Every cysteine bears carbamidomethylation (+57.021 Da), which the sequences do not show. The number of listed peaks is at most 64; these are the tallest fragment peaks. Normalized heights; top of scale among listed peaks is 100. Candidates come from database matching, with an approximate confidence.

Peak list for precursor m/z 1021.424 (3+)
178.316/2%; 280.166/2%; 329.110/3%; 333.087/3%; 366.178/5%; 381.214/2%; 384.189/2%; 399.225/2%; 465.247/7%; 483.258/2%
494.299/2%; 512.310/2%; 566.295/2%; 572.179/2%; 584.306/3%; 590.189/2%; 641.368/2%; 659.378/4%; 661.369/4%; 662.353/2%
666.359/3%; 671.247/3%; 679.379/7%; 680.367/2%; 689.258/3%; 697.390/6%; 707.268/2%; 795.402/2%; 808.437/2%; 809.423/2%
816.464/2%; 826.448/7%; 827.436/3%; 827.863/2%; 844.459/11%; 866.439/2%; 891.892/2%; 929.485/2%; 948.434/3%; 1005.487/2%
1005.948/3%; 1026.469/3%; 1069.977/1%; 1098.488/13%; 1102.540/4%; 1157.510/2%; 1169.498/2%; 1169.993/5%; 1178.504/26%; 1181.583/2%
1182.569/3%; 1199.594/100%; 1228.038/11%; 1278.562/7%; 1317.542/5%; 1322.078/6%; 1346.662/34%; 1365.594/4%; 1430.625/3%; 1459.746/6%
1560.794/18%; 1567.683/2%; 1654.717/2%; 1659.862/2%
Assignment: GN[+0.9840]CSSTVCGQDLQSHLCMCAEGYALSR
Estimated confidence: 0.95
PTMs: deamidation on N2
Molecular formula: C120H192N38O46S5
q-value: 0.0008
Order taken from the database: G1-C3, G22-R27
Annotation: 333.087 (b(3)); 590.189 (b(6)-H2O); 666.359 (y(6)); 689.258 (b(7)-H2O); 707.268 (b(7)); 795.402 (y(7)); 827.863 (y(14) 2+); 866.439 (y(8)); 891.892 (y(15) 2+); 948.434 (y(16) 2+); 1005.948 (y(17) 2+); 1026.469 (y(9)); 1069.977 (y(18) 2+); 1098.488 (y(19) 2+); 1157.510 (y(10)); 1169.498 (y(20)-H2O 2+); 1169.993 (y(20)-NH3 2+); 1178.504 (y(20) 2+); 1228.038 (y(21) 2+); 1278.562 (y(22) 2+); 1317.542 (y(11)); 1322.078 (y(23) 2+); 1365.594 (y(24) 2+); 1430.625 (y(12)); 1567.683 (y(13)); 1654.717 (y(14))

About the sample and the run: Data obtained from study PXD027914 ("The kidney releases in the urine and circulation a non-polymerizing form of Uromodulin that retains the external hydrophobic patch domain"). Sample origin: Homo sapiens. Recorded for this sample: method: Orbitrap Fusion Lumos, trypsin digest, EThcD. Proteolytic enzyme: trypsin. These are HCD spectra.